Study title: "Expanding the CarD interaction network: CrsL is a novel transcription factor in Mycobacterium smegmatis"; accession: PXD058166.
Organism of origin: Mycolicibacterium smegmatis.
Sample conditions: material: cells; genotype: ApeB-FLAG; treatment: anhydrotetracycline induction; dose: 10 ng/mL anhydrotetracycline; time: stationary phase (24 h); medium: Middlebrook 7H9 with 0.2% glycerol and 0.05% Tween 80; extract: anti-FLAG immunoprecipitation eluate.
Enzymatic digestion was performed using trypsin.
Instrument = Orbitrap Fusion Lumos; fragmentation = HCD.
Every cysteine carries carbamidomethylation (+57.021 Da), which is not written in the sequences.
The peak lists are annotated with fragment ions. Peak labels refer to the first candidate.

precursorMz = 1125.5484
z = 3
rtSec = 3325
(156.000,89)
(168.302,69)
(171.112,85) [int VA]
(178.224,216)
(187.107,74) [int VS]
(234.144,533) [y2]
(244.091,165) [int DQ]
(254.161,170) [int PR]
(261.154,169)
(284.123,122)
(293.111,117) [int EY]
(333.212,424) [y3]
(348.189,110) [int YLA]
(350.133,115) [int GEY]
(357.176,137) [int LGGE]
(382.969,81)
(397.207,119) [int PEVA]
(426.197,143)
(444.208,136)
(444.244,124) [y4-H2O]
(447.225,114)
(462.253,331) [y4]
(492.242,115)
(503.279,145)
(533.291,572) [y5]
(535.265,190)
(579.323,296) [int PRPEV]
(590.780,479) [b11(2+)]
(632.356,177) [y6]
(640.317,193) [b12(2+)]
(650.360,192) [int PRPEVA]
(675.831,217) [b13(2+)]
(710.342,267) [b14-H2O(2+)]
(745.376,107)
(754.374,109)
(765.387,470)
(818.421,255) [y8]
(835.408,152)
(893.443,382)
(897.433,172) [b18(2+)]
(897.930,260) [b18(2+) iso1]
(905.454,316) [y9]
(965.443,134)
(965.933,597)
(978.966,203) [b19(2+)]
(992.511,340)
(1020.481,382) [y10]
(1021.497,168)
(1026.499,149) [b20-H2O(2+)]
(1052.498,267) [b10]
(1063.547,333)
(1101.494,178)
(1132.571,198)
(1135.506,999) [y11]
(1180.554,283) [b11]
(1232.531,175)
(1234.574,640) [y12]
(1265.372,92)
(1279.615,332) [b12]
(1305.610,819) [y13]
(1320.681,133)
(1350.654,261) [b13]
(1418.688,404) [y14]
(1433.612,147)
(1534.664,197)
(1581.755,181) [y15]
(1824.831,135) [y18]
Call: ATDPRPEVADQVASLGGEYLAVDDSGEVAEVSK 99%
Chemical formula: C143H228N38O56 | Error: +2.1 ppm | Matched intensity: 67% | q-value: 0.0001